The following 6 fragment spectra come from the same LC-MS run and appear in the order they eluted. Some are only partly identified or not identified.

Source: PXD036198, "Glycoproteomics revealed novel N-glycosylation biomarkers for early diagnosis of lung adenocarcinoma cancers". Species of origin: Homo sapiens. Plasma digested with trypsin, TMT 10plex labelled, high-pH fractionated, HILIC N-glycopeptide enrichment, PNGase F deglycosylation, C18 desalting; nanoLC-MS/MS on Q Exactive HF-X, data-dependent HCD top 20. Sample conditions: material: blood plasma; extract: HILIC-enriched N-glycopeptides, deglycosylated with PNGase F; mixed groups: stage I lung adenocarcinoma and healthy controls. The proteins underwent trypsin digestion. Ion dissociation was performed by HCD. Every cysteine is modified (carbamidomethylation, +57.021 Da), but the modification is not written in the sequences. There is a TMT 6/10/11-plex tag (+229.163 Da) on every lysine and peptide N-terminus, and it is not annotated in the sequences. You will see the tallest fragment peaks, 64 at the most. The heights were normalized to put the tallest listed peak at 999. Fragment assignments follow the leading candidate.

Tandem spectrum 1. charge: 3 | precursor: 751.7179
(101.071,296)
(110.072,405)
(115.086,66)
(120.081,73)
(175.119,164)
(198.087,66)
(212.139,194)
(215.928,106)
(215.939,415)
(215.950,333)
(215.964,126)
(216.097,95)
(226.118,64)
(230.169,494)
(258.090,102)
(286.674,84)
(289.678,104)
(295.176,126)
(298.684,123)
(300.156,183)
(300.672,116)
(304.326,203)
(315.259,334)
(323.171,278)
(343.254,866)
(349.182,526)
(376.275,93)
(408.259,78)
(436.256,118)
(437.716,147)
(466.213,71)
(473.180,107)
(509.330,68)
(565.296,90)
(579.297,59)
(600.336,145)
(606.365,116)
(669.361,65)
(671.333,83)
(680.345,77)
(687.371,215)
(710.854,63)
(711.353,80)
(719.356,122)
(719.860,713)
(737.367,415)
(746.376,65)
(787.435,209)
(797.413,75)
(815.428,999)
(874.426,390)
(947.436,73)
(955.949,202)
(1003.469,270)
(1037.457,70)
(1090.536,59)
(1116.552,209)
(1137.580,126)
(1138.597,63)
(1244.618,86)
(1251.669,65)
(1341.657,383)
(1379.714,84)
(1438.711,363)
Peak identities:
y1: 175.119
y3: 349.182
b1: 343.254
b3: 600.336
b4: 687.371
b5: 815.428
b10: 1379.714
b4-H2O: 669.361
b5-H2O: 797.413
a1: 315.259
a5: 787.435
internal QPP: 323.171
internal PPQI: 436.256
internal PCSQ: 473.180
internal PPQIE: 565.296
imm Q: 101.071
imm H: 110.072
whole tag: 230.169
Rank 1: IPCSQPPQIEHGTIN[Deamidated]SSR as its M+2 isotope, probability 80%

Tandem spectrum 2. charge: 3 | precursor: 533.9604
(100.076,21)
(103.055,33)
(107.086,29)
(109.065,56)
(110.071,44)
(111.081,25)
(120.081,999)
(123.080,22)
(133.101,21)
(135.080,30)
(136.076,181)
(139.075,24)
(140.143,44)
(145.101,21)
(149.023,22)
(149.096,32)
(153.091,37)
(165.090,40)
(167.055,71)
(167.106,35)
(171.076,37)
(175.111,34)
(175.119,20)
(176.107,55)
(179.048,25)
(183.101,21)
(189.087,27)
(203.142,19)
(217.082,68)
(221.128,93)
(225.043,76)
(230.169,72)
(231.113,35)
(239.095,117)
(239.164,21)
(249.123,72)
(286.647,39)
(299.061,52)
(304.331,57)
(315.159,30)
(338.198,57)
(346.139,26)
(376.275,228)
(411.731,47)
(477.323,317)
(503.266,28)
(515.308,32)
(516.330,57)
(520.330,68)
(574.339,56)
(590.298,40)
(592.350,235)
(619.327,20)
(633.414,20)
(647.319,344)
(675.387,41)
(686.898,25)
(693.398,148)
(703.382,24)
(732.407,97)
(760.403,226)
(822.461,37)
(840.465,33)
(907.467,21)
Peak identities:
y1: 376.275
y2: 477.323
y2++: 239.164
y3: 592.350
y4: 693.398
y5: 840.465
b3: 503.266
b4: 590.298
b5: 647.319
b6: 760.403
b7: 907.467
y3-H2O: 574.339
y4-H2O: 675.387
y4-H2O++: 338.198
y5-H2O: 822.461
y5-H2O++: 411.731
a5: 619.327
a6: 732.407
internal SE-CO: 189.087
internal SE: 217.082
internal FT-CO: 221.128
internal FT-H2O: 231.113
internal FT: 249.123
imm F: 120.081
whole tag: 230.169
Rank 1: GSESGIFTN[Deamidated]TK, probability 99%
PTMs: deamidation on N9 | Calculated monoisotopic mass: 1598.8557 Da | Error: +2.3 ppm | From protein: Fibrinogen alpha chain (FGA, P02671) | Residues the ladder does not order: G1-E3

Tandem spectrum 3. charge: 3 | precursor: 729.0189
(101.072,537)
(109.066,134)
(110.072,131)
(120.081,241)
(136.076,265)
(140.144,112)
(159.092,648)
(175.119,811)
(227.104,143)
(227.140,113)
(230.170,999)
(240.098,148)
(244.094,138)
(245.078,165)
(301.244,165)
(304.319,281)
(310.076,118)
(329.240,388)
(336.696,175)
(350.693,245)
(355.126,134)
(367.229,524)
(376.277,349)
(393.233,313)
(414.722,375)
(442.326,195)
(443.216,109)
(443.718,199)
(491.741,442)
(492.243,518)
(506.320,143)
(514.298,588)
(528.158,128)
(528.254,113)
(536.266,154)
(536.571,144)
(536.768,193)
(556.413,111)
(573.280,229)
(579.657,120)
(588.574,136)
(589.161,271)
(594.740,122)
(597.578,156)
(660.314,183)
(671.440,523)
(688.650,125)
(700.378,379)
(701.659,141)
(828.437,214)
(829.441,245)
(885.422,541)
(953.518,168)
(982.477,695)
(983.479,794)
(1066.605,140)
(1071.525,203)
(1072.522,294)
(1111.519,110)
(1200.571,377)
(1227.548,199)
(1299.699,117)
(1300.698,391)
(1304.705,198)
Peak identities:
y1: 175.119
y4: 573.280
y5: 660.314
y7: 885.422
y7++: 443.216
y8: 982.477
y8++: 491.741
y9: 1111.519
b1: 367.229
b2: 514.298
b3: 700.378
b3++: 350.693
b4: 828.437
b4++: 414.722
b6: 1071.525
b6++: 536.266
b7: 1200.571
internal EP: 227.104
internal QD: 244.094
internal DE: 245.078
imm Q: 101.072
imm H: 110.072
imm F: 120.081
imm W: 159.092
whole tag: 230.170
y7++ isotope: 443.718
y8++ isotope: 492.243
b6++ isotope: 536.768
b4 isotope: 829.441
y8 isotope: 983.479
b6 isotope: 1072.522
Rank 1: HFWQQDEPPQSPWDR as its M+3 isotope, probability 99%
PTMs: only the fixed ones | Calculated monoisotopic mass: 2181.0231 Da | From protein: Apolipoprotein A-I (APOA1, P02647) | Residues the ladder does not order: Q5-D6, P9-Q10, P12-D14

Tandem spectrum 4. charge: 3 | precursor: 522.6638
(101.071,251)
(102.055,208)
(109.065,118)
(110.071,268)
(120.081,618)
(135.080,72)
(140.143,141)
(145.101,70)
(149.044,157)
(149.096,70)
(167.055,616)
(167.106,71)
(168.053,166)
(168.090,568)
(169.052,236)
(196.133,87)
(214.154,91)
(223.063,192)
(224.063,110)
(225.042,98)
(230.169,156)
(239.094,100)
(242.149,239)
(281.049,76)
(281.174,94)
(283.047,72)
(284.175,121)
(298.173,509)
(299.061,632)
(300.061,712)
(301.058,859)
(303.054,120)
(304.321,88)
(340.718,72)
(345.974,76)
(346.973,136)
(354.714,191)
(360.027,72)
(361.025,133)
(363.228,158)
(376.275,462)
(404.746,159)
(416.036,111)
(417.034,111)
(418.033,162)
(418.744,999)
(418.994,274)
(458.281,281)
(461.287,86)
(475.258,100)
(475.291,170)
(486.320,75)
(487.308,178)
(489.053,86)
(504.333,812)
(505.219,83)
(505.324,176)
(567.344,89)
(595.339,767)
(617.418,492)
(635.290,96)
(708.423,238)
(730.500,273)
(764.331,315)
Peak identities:
y1: 376.275
y2: 504.333
y3: 617.418
y4: 730.500
y6++: 486.320
b2: 458.281
b3: 595.339
b3++: 298.173
b4: 708.423
b4++: 354.714
b5++: 418.744
b6++: 475.291
y2-NH3: 487.308
a3: 567.344
imm Q: 101.071
imm H: 110.071
whole tag: 230.169
Rank 1: VQ[Deamidated]HIQLLQK, probability 98%
PTMs: deamidation on Q2 | Calculated monoisotopic mass: 1564.9707 Da | Error: -0.7 ppm | From protein: Fibrinogen alpha chain (FGA, P02671) | Residues the ladder does not order: V1-Q2

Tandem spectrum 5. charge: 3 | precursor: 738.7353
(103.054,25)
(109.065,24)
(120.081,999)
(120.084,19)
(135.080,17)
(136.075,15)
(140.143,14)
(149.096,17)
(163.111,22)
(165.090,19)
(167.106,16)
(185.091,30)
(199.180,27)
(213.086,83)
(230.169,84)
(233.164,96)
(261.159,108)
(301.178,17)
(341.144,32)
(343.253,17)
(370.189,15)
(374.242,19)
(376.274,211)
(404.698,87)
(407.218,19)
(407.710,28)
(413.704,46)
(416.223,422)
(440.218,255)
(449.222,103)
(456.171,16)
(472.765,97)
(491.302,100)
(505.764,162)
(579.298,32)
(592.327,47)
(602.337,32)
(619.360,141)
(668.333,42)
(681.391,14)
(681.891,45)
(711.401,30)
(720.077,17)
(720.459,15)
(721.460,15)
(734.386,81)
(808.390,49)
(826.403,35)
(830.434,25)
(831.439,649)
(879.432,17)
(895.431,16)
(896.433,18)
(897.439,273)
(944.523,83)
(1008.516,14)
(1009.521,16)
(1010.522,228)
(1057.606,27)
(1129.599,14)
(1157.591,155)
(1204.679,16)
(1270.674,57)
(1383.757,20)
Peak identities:
y1: 376.274
y2: 491.302
y3: 619.360
y4: 734.386
y5: 831.439
y5++: 416.223
y6: 944.523
y6++: 472.765
y7: 1057.606
y8: 1204.679
b7: 895.431
b8: 1008.516
y3-NH3: 602.337
y3-H2O++: 301.178
y5-H2O++: 407.218
y5-NH3++: 407.710
internal PD-CO: 185.091
internal PD: 213.086
internal LF-CO: 233.164
internal LF: 261.159
internal PDQ: 341.144
internal LFI: 374.242
internal PDQD: 456.171
imm F: 120.081
imm Y: 136.075
whole tag: 230.169
b7 isotope: 896.433
b7 2nd isotope: 897.439
b8 isotope: 1009.521
b8 2nd isotope: 1010.522
Rank 1: YTGN[Deamidated]ASALFILPDQDK as its M+2 isotope, probability 90%
PTMs: deamidation on N4 | Calculated monoisotopic mass: 2211.1829 Da | From protein: Alpha-1-antichymotrypsin (SERPINA3, P01011) | Residues the ladder does not order: Y1-A7

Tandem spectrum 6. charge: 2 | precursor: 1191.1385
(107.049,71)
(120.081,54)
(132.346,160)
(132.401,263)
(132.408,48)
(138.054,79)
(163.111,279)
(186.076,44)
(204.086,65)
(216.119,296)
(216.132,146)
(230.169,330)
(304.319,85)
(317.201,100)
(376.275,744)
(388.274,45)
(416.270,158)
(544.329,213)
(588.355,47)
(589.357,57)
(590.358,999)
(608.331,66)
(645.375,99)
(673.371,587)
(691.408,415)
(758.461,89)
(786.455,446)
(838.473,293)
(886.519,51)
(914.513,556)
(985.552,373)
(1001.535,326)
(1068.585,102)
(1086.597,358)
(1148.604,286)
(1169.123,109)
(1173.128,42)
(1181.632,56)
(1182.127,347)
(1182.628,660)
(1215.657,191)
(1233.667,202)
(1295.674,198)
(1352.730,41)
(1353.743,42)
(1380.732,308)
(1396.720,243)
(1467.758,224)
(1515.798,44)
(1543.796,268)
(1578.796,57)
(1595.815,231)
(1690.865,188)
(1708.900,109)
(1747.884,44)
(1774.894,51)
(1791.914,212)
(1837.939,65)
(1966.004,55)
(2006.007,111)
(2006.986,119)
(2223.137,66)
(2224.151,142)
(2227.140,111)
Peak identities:
y1: 376.275
y3: 588.355
b1: 317.201
b2: 416.270
b3: 544.329
b4: 673.371
b5: 786.455
b6: 914.513
b7: 985.552
b8: 1086.597
b9: 1233.667
b10: 1380.732
b11: 1543.796
b12: 1690.865
b13: 1791.914
b8-H2O: 1068.585
b9-H2O: 1215.657
b13-NH3: 1774.894
a2: 388.274
a4: 645.375
a5: 758.461
a6: 886.519
a11: 1515.798
imm F: 120.081
whole tag: 230.169
y3 isotope: 589.357
y3 2nd isotope: 590.358
Rank 1: SVQEIQATFFYFTPN[Deamidated]K as its M+2 isotope, probability 90%
PTMs: deamidation on N15 | Calculated monoisotopic mass: 2378.2564 Da | Residues the ladder does not order: P14-N15